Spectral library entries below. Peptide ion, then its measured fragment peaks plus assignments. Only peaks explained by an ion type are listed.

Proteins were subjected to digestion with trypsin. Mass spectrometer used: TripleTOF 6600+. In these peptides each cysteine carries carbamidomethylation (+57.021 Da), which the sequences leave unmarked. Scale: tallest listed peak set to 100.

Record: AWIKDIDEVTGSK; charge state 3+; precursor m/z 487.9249
102.056 5 E immonium
129.102 15 y1-H2O+
147.111 4 y1+
159.090 4 W immonium
201.123 6 int. VT
229.117 6 int. DI
230.129 29 a2+
242.184 6 int. IK
245.075 3 int. DE
258.123 50 b2+
291.166 12 y3+
357.213 4 int. IKD
371.207 4 b3+
374.204 3 y4-H2O+
392.212 58 y4+
491.282 24 y5+
602.312 3 y6-H2O+
614.323 9 b5+
620.323 25 y6+
735.351 18 y7+
842.438 13 b7+
848.439 5 y8+
945.457 4 y9-H2O+
963.464 32 y9+
971.483 37 b8+
1070.549 5 b9+
1091.555 24 y10+
1186.635 9 y11-H2O+
1204.641 100 y11+
1390.716 16 y12+
1461.758 10 precursor+
Certainty: confident, 99%

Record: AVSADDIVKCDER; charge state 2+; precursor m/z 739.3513
171.109 3 b2+
240.137 7 b3-H2O+
304.161 19 y2+
559.241 7 b6+
654.292 7 y11++
672.312 7 b7+
707.311 7 y5+
806.390 7 y6+
1174.533 13 b11+
1220.555 7 y10+
1289.556 3 y11-H2O+
1303.591 3 b12+
1307.610 3 y11+
1477.688 100 precursor+
Certainty: confident, 99%

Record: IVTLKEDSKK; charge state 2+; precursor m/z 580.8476
147.112 4 y1+
185.168 3 a2+
213.156 4 b2+
362.234 2 y3+
571.842 1 precursor-H2O++
606.312 2 y5+
734.397 4 y6+
847.490 5 y7+
930.510 1 y8-H2O+
948.530 8 y8+
996.574 1 b9-H2O+
1014.585 3 b9+
1160.683 100 precursor+
Certainty: confident, 99%